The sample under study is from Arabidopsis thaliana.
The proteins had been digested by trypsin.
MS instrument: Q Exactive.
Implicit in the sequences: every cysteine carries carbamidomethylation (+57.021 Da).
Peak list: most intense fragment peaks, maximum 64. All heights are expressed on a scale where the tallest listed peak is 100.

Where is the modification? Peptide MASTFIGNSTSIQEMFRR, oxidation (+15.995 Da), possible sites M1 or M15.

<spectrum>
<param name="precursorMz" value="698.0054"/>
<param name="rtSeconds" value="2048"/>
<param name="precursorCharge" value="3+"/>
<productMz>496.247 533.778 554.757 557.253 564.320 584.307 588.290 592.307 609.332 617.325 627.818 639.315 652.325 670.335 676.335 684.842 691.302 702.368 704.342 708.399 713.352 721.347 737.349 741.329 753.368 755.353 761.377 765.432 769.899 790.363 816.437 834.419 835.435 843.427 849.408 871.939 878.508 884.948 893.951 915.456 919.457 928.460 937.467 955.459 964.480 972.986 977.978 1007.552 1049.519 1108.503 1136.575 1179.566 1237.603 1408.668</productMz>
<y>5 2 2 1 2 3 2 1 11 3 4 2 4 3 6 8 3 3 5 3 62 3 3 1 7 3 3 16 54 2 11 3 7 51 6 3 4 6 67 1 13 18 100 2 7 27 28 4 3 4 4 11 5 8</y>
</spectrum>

M1 is the modified position, so the peptide reads M[+15.9949]ASTFIGNSTSIQEMFRR. Evidence: y12++ at 713.352, y15++ at 893.951 and y16++ at 937.467. Fits M1. Does not fit M15.

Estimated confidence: 99%
Peak identities: 533.78 = y8++, 584.31 = y9++, 592.31 = y4-NH3, 609.33 = y4, 627.82 = y10++, 684.84 = y11++, 704.34 = y12-H2O++, 713.35 = y12++, 721.35 = y5-NH3, 761.38 = y13-NH3++, 769.90 = y13++, 834.42 = y14-H2O++, 843.43 = y14++, 849.41 = y6-NH3, 884.95 = y15-H2O++, 893.95 = y15++, 928.46 = y16-H2O++, 937.47 = y16++, 964.48 = y17-NH3++, 972.99 = y17++, 1049.52 = y8-NH3, 1237.60 = y10-NH3, 1408.67 = y12-NH3